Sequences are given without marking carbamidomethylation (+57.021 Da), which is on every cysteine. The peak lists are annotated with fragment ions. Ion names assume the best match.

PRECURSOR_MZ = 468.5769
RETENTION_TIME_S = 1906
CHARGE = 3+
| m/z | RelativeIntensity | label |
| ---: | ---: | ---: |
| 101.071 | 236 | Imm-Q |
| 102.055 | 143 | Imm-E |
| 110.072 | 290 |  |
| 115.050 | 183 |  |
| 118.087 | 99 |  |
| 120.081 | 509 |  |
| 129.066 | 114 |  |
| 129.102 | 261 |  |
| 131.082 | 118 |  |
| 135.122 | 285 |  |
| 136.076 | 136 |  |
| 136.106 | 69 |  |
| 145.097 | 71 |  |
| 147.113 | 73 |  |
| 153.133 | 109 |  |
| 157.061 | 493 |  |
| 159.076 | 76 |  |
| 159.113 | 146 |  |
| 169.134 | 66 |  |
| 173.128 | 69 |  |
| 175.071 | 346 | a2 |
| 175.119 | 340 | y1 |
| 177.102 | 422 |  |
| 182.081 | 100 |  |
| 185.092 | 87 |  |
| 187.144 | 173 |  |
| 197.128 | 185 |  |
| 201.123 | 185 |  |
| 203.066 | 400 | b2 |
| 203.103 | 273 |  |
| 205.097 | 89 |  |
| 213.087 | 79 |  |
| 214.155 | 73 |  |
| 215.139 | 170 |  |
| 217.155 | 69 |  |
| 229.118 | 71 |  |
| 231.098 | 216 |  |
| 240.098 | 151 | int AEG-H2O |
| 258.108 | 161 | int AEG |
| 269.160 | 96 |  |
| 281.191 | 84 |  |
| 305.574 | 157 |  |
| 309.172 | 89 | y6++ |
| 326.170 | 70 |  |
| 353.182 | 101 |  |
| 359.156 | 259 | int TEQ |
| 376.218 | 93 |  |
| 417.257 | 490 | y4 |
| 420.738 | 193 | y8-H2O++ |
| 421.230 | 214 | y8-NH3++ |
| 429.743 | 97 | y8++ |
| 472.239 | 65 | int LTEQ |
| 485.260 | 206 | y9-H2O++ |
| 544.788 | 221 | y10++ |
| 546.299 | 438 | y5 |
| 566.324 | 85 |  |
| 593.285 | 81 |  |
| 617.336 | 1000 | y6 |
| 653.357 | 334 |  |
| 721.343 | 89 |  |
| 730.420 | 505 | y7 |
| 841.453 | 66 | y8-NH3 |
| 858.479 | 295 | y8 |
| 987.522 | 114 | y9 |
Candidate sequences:
  SDLTEQIAEGGKR (confidence 99%)
Chemical formula: C57H98N18O23
Theoretical neutral mass: 1402.7052 Da
Mass error: +2.6 ppm
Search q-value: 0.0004
Neutral mass: 1402.709 Da
Termini: one end was not made by the enzyme

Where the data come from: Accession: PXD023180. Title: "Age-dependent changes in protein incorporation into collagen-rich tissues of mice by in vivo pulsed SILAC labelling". Sample source (organism): Mus musculus. Bone/cartilage: DTT/IAA, 4 M GuHCl, trypsin; plasma and cryomilled skin: urea/SDS extraction, methanol/chloroform precipitation, trypsin; C18 SPE. Nano-LC (50 cm EASY-Spray, 60 min gradient) on Orbitrap Fusion Lumos or Q Exactive HF. Sample conditions: treatment: pulsed SILAC heavy lysine diet. The peptides result from digestion with trypsin. Fragmentation method: HCD.